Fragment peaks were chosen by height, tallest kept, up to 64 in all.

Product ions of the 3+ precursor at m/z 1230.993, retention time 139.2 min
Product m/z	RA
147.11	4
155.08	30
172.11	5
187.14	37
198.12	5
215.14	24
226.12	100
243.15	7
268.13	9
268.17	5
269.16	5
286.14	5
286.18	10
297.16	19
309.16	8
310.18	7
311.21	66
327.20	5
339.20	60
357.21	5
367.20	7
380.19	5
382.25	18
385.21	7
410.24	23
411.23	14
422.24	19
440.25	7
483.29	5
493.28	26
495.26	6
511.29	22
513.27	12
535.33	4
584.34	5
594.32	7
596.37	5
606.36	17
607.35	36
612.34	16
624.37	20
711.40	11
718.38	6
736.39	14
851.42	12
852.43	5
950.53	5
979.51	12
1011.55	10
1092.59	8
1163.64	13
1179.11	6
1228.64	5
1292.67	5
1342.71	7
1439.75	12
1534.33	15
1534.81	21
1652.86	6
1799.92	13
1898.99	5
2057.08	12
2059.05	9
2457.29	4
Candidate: TIAPGAIPSTVGAVVSNVGTVFNVFEALKDEPVTYK (prob. 99%)
Mods: none | Calculated monoisotopic mass: 3689.9556 Da | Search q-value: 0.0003 | Measured neutral mass: 3689.957 Da | Residues the ladder does not order: T1-I2, P4-G5, P8-V14, S16-V18, G19-T20, N23-V24, P32-V33
Explained peaks:
147.11 → y1 +K
310.18 → y2 +Y
411.23 → y3 +T
607.35 → y5 +PV
736.39 → y6 +E
851.42 → y7 +D
979.51 → y8 +K
1092.59 → y9 +L
1163.64 → y10 +A
1292.67 → y11 +E
1439.75 → y12 +F
1652.86 → y14 +NV
1799.92 → y15 +F
1898.99 → y16 +V
2057.08 → y18 +GT
1179.11 → y21++ +SNV
1228.64 → y22++ +V
215.14 → b2 +TI
286.18 → b3 +A
440.25 → b5 +PG
511.29 → b6 +A
624.37 → b7 +I
718.38 → y6-H2O
268.17 → b3-H2O
422.24 → b5-H2O
493.28 → b6-H2O
606.36 → b7-H2O
187.14 → a2
483.29 → a6
155.08 → int. PG
226.12 → int. APG
268.13 → int. PST-H2O
286.14 → int. PST
297.16 → int. APGA
327.20 → int. VGAV
339.20 → int. IAPG
357.21 → int. LKD
385.21 → int. PSTV
513.27 → int. PSTVGA

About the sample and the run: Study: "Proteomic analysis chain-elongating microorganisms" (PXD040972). A chain-elongating enrichment culture dominated by Clostridium kluyveri was grown in batch bioreactors with ethanol as the only substrate (or with added acetate or butyrate) to test whether the catabolic stoichiometry shifts, for example to direct ethanol-to-hexanoate conversion. Whole-cell shotgun proteomics compared biomass from the inoculum with samples taken at the start of later metabolic phases of the ethanol-only batch, each injected in technical replicate. Conditions of this sample: organism: Clostridium kluyveri-dominated enrichment culture; material: cell pellet; medium: mineral medium. Proteins were proteolysed with trypsin. Instrument = Q Exactive; fragmentation = HCD.